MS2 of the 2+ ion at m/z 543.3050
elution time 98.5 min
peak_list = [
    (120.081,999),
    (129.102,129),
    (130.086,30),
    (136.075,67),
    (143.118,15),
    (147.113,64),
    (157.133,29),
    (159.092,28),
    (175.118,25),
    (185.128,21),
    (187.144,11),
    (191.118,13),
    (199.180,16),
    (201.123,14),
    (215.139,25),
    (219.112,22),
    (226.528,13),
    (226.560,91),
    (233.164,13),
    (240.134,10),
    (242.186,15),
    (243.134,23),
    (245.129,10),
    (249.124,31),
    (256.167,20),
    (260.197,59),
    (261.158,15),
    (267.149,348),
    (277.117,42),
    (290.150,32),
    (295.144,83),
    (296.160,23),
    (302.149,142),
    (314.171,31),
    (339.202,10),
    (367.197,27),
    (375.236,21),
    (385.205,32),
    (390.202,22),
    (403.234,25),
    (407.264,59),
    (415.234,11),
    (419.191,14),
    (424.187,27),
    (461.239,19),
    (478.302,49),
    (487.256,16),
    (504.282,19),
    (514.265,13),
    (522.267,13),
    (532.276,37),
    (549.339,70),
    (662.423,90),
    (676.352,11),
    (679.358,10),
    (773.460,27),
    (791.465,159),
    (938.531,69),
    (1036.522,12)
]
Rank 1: FFELAAFLK
Confidence in the match: almost certain, 99%
Modified residues: none
Molecular formula: C56H80N10O12
Precursor mass error: -0.2 ppm
Matched intensity: 81%
Bonds covered: 8 of 8
Taxon: Fervidobacterium pennivorans
Measured neutral mass: 1084.595 Da
Order not fixed by the main ion series: none
Explained peaks:
y1	147.113
y2	260.197
y3	407.264
y4	478.302
y5	549.339
y6	662.423
y7	791.465
y8	938.531
b2	295.144
b3	424.187
y1-H2O	129.102
y1-NH3	130.086
y2-H2O	242.186
y7-H2O	773.460
a2	267.149
int(LA-CO)	157.133
int(LA)	185.128
int(AF-CO)	191.118
int(EL-CO)	215.139
int(AF)	219.112
int(FL-CO)	233.164
int(EL)	243.134
int(FE-CO)	249.124
int(LAA)	256.167
int(FL)	261.158
int(FE)	277.117
int(AAF)	290.150
int(ELA-H2O)	296.160
int(ELA)	314.171
int(ELAA)	385.205
int(FEL)	390.202
int(LAAF)	403.234
int(FELA)	461.239
Imm-F	120.081

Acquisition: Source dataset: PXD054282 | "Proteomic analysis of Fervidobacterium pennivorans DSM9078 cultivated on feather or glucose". The analysed material came from Fervidobacterium pennivorans DSM 9078. Experimental condition: strain: DSM 9078; genome: CP003260. The digest was prepared with trypsin. Instrument of acquisition: Orbitrap Exploris 480.